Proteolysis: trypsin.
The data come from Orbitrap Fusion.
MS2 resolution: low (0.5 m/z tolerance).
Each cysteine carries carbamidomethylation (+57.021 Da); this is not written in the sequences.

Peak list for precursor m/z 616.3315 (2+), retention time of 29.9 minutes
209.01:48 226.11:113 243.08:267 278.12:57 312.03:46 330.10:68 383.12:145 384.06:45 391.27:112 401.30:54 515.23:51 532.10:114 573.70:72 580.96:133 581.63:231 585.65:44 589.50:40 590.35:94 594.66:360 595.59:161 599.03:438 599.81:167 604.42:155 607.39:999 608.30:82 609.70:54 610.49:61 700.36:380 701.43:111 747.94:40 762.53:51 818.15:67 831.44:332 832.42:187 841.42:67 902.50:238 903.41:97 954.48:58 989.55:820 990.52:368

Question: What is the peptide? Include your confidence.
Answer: NQSAMPLVIMK (99%)

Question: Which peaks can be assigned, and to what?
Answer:
b2-NH3	226.11
b2	243.08
y2	278.12
b3-H2O	312.03
b3	330.10
b4-H2O	383.12
y3	391.27
b4	401.30
b5-NH3	515.23
b5	532.10
prec-H2O 2+	607.39
y6	700.36
y6 isotope	701.43
y7	831.44
y7 isotope	832.42
b8	841.42
y8	902.50
y8 isotope	903.41
b9	954.48
y9	989.55
y9 isotope	990.52